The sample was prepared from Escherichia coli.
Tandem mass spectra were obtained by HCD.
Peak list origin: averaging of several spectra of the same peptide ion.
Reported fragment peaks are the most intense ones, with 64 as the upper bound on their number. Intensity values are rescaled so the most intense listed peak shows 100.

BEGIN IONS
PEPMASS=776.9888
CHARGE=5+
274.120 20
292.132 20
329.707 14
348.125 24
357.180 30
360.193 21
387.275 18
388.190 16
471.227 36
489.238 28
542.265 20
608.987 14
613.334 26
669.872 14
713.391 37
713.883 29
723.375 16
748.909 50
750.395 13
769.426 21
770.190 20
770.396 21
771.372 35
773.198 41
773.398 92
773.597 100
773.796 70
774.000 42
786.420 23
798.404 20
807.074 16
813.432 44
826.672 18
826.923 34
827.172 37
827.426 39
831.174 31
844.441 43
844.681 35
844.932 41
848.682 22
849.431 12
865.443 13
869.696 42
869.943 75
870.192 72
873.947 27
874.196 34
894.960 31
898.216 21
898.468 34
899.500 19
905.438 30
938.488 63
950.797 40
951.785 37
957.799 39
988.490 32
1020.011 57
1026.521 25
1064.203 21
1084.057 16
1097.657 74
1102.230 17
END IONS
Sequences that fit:
- QYITALN(+0.98)IIHYMHDKYSYEASLMALHDRDVIR (confidence 99%)
Modifications: deamidation on N7
Molecular formula: C174H266N46O51S2
Monoisotopic mass: 3879.9077 Da
Protein's organism: Escherichia coli
Interpreted peaks: y3 +VIR = 387.275; y5^2+ +RD = 329.707; y10^2+ = 613.334; y11^2+ +L = 669.872; y12^2+ +S = 713.391; y13^2+ +A = 748.909; y14^2+ +E = 813.432; y15^2+ +Y = 894.960; y16^2+ +S = 938.488; y17^2+ +Y = 1020.011; y18^2+ +K = 1084.057; y20^3+ +HD = 807.074; y23^3+ +HYM = 950.797; y24^3+ +I = 988.490; y27^3+ +LN(+0.98)I = 1102.230; b2 +QY = 292.132; b2-18 = 274.120; b3-17 = 388.190; b4-17 = 489.238; b12-17^2+ = 723.375; p-18^5+ = 773.398; p-17^5+ = 773.597; KYSY internal = 542.265; y12^2+ 13C = 713.883; p-17^5+ 13C = 773.796; p-17^5+ 13C2 = 774.000